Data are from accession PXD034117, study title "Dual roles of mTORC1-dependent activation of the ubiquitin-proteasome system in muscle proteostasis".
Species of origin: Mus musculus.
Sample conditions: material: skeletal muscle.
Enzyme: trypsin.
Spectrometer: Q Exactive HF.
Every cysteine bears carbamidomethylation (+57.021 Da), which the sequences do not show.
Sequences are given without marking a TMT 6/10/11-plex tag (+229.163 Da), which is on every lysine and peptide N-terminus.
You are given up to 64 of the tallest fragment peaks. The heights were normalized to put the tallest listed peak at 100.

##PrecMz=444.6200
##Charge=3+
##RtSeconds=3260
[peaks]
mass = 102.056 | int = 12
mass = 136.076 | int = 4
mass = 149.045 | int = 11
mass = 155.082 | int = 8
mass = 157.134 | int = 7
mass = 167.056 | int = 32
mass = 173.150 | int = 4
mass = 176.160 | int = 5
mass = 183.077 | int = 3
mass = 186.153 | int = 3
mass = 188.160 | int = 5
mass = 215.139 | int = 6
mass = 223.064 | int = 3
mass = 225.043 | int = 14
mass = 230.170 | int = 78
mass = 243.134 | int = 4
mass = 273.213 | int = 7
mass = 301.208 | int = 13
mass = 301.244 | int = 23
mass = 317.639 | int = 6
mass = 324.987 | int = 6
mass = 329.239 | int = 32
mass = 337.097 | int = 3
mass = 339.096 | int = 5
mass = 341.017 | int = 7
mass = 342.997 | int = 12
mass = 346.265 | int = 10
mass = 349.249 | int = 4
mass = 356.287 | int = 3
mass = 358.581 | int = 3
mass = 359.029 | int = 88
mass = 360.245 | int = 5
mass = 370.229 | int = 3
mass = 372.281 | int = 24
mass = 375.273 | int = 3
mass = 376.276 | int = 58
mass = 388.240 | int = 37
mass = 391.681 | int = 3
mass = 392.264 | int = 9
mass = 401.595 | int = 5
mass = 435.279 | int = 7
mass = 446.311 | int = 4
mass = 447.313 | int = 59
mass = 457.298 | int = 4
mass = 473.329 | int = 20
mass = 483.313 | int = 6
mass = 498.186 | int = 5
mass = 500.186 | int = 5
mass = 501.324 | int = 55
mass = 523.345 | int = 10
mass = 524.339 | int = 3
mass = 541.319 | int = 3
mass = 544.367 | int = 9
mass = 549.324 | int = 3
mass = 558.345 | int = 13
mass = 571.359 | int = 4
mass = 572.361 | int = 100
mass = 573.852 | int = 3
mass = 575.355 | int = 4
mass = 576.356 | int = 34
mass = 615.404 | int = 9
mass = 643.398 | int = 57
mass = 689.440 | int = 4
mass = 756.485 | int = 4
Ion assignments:
immonium E 102.056
LE-CO internal 215.139
cleaved tag 230.170
LE internal 243.134
a_1 273.213
b_1 301.208
a_2 360.245
b_2-H2O 370.229
y_1 376.276
b_2 388.240
y_2 447.313
a_3 473.329
b_3-H2O 483.313
b_3 501.324
a_4 544.367
y_3-H2O 558.345
b_4 572.361
y_3 576.356
a_5 615.404
b_5 643.398
y_4 689.440
b_6 756.485
Proposed sequence: ASIAALEAK - strong
Chemical formula: C54[13C]8H108N12[15N]2O17; Calculated mass: 1330.8226 Da; Error: +11.7 ppm; Share of listed intensity explained: 60%; Backbone bonds with an ion: 8 of 8; Protein match: Myosin-9 (Myh9, Q8VDD5); Protein positions: 1807-1815; Protein's organism: Mus musculus; Order not fixed by the main ion series: none